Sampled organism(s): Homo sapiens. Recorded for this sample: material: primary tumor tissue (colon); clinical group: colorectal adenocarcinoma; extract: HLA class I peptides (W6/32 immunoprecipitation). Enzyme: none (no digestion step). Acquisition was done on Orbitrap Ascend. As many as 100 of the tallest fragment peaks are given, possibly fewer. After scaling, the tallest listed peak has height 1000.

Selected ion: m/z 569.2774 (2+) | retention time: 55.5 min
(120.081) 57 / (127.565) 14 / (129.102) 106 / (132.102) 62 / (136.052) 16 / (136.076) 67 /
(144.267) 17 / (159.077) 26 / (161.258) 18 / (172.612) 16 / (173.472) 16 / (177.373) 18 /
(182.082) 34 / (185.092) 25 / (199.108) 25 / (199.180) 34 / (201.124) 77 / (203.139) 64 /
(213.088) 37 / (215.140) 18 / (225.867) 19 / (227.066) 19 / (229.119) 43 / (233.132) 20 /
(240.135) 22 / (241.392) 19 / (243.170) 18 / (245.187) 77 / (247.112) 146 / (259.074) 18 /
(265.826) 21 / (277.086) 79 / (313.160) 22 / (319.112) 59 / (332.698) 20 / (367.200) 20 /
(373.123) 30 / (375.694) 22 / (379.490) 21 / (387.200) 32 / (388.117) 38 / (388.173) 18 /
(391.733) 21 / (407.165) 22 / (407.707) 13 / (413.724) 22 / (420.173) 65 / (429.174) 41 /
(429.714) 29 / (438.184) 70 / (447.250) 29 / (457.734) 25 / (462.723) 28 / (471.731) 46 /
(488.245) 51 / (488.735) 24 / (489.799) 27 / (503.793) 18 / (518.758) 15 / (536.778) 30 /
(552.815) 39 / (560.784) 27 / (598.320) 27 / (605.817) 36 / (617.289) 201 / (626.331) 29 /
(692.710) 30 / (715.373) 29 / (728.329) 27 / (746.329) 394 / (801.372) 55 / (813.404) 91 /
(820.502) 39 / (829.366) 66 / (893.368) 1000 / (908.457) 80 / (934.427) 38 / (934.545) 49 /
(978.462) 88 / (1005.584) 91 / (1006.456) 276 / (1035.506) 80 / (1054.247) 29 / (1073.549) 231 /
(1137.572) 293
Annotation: y1 (132.102), y2 (245.187), internal-EM(+15.99)-H2O (259.074), internal-EM(+15.99) (277.086), b3 (387.200), b7-H2O 2+ (438.184), b4 (488.245), b5 (617.289), b6-H2O (728.329), b6 (746.329), b7-CH4SO (829.366), b7 (893.368), a8 (978.462), b8 (1006.456)
Possible identities:
- RETTEEM(+15.99)LL: 99%
Mods: oxidation on M7
Monoisotopic mass: 1136.5383 Da
Share of listed intensity explained: 45%
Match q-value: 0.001
Stretches of unproven order: R1-T3